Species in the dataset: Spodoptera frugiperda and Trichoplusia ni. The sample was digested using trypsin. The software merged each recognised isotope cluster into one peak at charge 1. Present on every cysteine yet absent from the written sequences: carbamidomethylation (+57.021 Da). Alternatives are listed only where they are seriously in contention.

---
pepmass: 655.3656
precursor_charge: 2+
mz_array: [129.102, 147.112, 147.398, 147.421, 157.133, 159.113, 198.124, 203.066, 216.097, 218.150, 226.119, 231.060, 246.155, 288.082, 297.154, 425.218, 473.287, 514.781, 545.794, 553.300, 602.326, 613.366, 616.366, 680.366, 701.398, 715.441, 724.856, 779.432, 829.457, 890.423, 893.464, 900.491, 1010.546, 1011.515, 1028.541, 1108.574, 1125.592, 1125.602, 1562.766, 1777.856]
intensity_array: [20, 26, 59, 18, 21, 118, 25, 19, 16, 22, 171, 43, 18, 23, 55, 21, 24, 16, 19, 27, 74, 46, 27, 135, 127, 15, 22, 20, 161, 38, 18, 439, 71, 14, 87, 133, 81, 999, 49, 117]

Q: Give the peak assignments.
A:
157.133: a2+
198.124: internal PQ-CO
226.119: internal PQ
246.155: y2+
297.154: internal APQ
425.218: internal PQAQ
473.287: y4+
514.781: y9++
602.326: y5+
701.398: y6+
829.457: y7+
900.491: y8+
1010.546: y9-H2O+
1011.515: y9-NH3+
1028.541: y9+
1108.574: y10-NH3+
1125.602: y10+

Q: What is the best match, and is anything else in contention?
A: LAPQAQVEQVAR [99%]

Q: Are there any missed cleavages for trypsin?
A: There are none.

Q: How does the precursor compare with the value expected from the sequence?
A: The computed m/z is 655.3648; the error is therefore +1.3 ppm.

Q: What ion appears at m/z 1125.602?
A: m/z 1125.602 is assigned as y10+, that is, the last 10 residues (PQAQVEQVAR), charge 1+.

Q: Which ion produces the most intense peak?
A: Ion y10+ is the peak at m/z 1125.602: the last 10 residues (PQAQVEQVAR), charge 1+.